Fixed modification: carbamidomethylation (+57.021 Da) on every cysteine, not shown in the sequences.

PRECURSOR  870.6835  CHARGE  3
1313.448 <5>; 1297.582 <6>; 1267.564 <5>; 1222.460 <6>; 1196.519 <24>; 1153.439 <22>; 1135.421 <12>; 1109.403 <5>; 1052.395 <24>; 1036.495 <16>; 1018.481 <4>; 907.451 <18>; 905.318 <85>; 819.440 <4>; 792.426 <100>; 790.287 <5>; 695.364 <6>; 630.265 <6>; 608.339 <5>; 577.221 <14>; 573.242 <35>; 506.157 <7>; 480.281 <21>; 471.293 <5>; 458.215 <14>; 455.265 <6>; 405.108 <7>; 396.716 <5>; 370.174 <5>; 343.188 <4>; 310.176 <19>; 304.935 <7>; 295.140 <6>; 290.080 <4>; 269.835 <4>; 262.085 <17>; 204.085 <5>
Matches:
  RWDDGCDFTCTCEDPSQGLYK (prob. 0.99)
PTMs: only the fixed ones
Chemical formula: C108H156N30O40S3
Matched intensity: 89%
Protein: Uncharacterized protein (DPMN_176532, A0A9D4E9N2)
Organism: Dreissena polymorpha
Neutral mass: 2609.029 Da
Residues the ladder does not order: R1-W2, G18-L19, Y20-K21
Peak identities:
792.43  y7
905.32  b7
573.24  b4
1052.40  b8
1196.52  y10
1153.44  b9
480.28  y4
310.18  y2
907.45  y8
262.09  TC internal
1036.50  y9
577.22  b9(2+)
458.22  b3
1135.42  b9-H2O
405.11  CED internal
506.16  TCED internal
1297.58  y11
695.36  y6
630.27  b5
790.29  b6
370.17  PSQG internal
608.34  y5
396.72  y7(2+)
343.19  b2
1018.48  y9-H2O
290.08  CE internal

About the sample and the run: The biological source of the sample is Dreissena polymorpha. Enzyme used for proteolysis: trypsin. Mass spectrometer: Q Exactive HF.